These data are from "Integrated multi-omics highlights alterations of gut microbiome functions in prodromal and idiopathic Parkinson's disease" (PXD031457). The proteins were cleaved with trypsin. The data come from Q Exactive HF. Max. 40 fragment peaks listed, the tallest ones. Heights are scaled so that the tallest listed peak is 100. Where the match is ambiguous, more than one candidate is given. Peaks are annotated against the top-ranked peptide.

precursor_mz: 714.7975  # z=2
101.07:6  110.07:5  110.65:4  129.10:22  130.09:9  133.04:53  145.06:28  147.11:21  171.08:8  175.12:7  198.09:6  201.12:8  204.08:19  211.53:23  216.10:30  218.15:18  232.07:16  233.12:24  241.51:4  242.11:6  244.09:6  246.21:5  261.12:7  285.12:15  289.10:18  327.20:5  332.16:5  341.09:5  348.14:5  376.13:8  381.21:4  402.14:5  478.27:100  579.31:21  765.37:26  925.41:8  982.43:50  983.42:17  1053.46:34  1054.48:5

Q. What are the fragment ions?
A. 129.10 is y1-H2O+, 130.09 is y1-NH3+, 133.04 is C(cam) immonium, 145.06 is b2+, 147.11 is y1+, 198.09 is b3-H2O+, 201.12 is y2-NH3+, 204.08 is internal-AC[+57.0215]-CO, 216.10 is b3+, 218.15 is y2+, 232.07 is internal-AC[+57.0215], 261.12 is internal-PY, 289.10 is internal-GAC[+57.0215], 332.16 is internal-PYA, 348.14 is a4+, 376.13 is b4+, 381.21 is y3+, 478.27 is y4+, 579.31 is y5+, 765.37 is y7+, 925.41 is y8+, 982.43 is y9+, 1053.46 is y10+

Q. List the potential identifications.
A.
* SGAC[+57.0215]AGC[+57.0215]GETPYAK 0.99

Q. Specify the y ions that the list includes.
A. y1, y2, y3, y4, y5, y7, y8, y9 and y10.

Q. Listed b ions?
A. b2, b3 and b4.

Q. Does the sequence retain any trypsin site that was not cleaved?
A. No missed cleavages.